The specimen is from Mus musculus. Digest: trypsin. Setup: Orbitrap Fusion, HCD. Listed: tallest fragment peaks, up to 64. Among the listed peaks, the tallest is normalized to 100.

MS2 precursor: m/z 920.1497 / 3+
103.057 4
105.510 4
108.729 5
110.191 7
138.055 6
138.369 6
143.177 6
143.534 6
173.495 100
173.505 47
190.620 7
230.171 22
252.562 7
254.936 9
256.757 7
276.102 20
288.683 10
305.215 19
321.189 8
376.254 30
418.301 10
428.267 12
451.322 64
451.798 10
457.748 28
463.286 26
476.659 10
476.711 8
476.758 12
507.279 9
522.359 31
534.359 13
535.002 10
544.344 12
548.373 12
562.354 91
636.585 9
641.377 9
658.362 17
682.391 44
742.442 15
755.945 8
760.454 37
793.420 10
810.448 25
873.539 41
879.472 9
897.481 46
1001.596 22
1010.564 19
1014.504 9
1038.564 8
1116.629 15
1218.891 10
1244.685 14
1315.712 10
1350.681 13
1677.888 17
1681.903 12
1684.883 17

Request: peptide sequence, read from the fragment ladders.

The neutral mass is 2757.427 Da for the 3+ precursor at m/z 920.1497.

y series, C-terminal residue first, counted from water plus a proton (19.018):
y1 451.322: +432.304 = K(+304.21)
y2 522.359: +71.037 = A
y3 682.391: +160.032 = C(+57.02)
y4 810.448: +128.057 = Q
y5 897.481: +87.033 = S
y6 1010.564: +113.083 = L/I
Between the last y ion and the whole peptide (MH+): 1747.87 = an unassigned stretch

b ions read from the N-terminal end; the starting point is a proton (1.007):
b1 376.254: +375.247 = A with the terminal +304.21
b2 463.286: +87.032 = S
b3 562.354: +99.068 = V
b5 760.454: +198.100 = a gap, perhaps P + T
b6 873.539: +113.085 = L/I
b7 1001.596: +128.057 = Q
b8 1116.629: +115.033 = D
b9 1244.685: +128.056 = Q
b10 1315.712: +71.027 = A

Between the cleavages of b 1315.712 and y 1010.564, by the precursor mass: 433.17 = an unassigned stretch

Reading, N- to C-terminus: (+304.21)-ASV[198.100]LQDQA[433.17]LSQC(+57.02)AK(+304.21) (unresolved stretches are given as masses). Leu and Ile weigh the same, so both are written L.

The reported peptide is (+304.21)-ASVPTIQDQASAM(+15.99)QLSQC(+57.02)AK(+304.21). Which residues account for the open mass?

PT weighs 198.100, for the gap of 198.100.
SAM(+15.99)Q weighs 433.163, for the gap of 433.17.
Peptide mass: 2757.429 Da (calculated).

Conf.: 0.99
Fragment assignments: 276.102 [M(+15.99)Q internal], 305.215 [cleaved tag], 376.254 [b1], 451.322 [y1], 463.286 [b2], 522.359 [y2], 534.359 [a3], 544.344 [b3-H2O], 562.354 [b3], 682.391 [y3], 742.442 [b5-H2O], 760.454 [b5], 793.420 [y4-NH3], 810.448 [y4], 873.539 [b6], 879.472 [y5-H2O], 897.481 [y5], 1001.596 [b7], 1010.564 [y6], 1116.629 [b8], 1244.685 [b9], 1315.712 [b10], 1684.883 [b14-CH4SO]